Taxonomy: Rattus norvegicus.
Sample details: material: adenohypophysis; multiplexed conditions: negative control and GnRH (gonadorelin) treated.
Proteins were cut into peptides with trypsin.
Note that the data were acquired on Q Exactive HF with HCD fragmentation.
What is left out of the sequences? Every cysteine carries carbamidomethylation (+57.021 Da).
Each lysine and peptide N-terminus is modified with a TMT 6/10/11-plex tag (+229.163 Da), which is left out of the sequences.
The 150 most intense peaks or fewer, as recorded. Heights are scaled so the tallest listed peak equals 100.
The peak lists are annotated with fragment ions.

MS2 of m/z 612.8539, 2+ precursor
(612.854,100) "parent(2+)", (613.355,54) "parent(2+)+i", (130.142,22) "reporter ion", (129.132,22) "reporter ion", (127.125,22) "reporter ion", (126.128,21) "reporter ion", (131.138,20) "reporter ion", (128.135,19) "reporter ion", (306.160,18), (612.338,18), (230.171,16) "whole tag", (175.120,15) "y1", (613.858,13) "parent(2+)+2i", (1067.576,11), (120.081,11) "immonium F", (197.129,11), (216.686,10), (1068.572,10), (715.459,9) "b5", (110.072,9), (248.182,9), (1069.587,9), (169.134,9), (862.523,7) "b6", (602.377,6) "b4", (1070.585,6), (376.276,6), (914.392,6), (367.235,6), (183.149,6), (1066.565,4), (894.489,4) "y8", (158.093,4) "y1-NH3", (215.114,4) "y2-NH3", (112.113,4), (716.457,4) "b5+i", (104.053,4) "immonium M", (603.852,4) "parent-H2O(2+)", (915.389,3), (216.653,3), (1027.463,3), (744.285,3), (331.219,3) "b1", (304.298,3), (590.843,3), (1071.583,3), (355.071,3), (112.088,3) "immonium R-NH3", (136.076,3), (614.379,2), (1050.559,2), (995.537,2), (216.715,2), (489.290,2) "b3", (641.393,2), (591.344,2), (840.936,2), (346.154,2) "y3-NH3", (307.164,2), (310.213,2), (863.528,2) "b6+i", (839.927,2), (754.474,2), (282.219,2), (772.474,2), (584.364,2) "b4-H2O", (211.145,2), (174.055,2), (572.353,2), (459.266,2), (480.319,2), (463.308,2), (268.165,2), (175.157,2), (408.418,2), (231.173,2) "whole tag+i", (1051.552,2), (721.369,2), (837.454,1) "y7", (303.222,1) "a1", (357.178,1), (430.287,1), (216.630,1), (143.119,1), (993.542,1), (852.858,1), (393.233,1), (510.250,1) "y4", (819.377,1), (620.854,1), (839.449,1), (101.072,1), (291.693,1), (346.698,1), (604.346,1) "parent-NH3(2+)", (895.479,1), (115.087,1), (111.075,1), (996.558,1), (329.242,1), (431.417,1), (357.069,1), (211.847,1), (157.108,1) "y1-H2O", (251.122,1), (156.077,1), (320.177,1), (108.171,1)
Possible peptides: {"TGTILFMGR": "high, 99%"}
Mods: only the fixed ones
Molecular formula: C52[13C]4H94N13[15N]O14S
Calculated monoisotopic mass: 1223.6899 Da
Mass error: +2.7 ppm
Intensity explained: 61%
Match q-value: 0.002
Source protein: Neuroserpin (Serpini1, Q9JLD2)
Protein positions: 385-393
Precursor neutral mass: 1223.693 Da
Residues the ladder does not order: M7-G8